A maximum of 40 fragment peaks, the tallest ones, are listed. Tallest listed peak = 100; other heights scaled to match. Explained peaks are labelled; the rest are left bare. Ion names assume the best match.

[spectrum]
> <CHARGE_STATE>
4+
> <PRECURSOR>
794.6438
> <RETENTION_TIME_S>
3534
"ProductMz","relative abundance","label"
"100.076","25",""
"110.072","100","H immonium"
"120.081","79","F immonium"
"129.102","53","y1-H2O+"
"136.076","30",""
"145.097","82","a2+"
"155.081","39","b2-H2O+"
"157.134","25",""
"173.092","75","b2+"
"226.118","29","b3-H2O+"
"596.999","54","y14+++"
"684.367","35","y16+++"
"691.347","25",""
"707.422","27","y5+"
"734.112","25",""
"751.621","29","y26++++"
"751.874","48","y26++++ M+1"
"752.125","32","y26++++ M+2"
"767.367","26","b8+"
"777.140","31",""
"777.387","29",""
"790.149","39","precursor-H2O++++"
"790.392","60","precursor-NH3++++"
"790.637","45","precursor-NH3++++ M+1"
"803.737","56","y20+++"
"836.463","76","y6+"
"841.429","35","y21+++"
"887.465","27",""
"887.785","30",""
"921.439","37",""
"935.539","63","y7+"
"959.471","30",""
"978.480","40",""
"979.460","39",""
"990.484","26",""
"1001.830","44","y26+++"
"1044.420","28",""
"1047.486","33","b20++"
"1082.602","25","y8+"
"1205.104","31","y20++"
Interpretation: ATAGDTHLGGEDFDNRLVSHFVEEFKRK (90%)
PTMs: none
Mass error: -0.7 ppm
Intensity explained: 73%
Bonds covered: 9 of 27
Order not fixed by the main ion series: A1-T2, A3-H7, G9-D12, F13-D14, N15-H20, E24-K28

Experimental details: This sample is of Homo sapiens origin. Recorded for this sample: material: ejaculated spermatozoa. Enzymatic digestion was performed using trypsin. Note that fragmentation was by HCD.